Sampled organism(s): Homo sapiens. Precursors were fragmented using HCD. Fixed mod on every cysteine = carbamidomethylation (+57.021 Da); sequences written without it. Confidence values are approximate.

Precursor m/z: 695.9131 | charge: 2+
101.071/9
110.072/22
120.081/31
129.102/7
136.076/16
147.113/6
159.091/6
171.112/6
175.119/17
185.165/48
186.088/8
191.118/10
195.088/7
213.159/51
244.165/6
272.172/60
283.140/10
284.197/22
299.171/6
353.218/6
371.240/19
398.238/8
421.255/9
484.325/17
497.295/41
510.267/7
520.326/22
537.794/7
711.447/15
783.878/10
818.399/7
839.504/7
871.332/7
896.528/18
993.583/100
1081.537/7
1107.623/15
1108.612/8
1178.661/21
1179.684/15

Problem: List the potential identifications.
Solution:
* VLANPGQNILVPR (0.99)

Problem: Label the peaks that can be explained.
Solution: [(101.07, "immonium Q"), (175.12, "y1+"), (185.17, "a2+"), (186.09, "int(AN)"), (213.16, "b2+"), (272.17, "y2+"), (283.14, "int(ANP)"), (284.20, "b3+"), (299.17, "int(LAN)"), (371.24, "y3+"), (398.24, "b4+"), (484.33, "y4+"), (497.30, "y9++"), (510.27, "int(PGQNI)"), (711.45, "y6+"), (839.50, "y7+"), (896.53, "y8+"), (993.58, "y9+"), (1107.62, "y10+"), (1178.66, "y11+")]

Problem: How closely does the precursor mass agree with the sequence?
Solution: Theoretical m/z = 695.9119, thus error = +1.7 ppm.